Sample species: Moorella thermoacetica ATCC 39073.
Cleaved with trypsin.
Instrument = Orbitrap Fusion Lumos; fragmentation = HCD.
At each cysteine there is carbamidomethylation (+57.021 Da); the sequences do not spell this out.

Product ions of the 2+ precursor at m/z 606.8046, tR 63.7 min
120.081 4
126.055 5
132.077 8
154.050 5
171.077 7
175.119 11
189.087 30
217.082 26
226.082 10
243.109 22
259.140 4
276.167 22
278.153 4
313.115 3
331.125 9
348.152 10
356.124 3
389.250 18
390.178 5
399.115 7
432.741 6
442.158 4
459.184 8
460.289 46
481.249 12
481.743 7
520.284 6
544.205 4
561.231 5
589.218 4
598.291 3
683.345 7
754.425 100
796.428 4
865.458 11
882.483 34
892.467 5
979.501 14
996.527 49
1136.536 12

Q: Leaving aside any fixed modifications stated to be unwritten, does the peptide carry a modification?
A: None to report.

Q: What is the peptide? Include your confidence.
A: SENQFFAITR
Reliability: secure

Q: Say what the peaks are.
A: {"175.119": "y1", "276.167": "y2", "389.250": "y3", "460.289": "y4", "754.425": "y6", "882.483": "y7", "996.527": "y8", "217.082": "b2", "331.125": "b3", "459.184": "b4", "259.140": "y2-17", "865.458": "y7-17", "432.741": "y7-18^2+", "979.501": "y8-17", "313.115": "b3-18", "442.158": "b4-17", "189.087": "a2", "598.291": "parent-17^2+", "243.109": "int(NQ)", "390.178": "int(NQF)", "120.081": "Imm-F"}

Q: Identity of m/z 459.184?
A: mz=459.184; ion=b4; description=the first 4 residues (SENQ), charge 1+

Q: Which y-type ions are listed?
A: y1, y2, y3, y4, y6, y7 and y8.

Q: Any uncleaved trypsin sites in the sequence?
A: None present.

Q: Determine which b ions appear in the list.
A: b2, b3 and b4.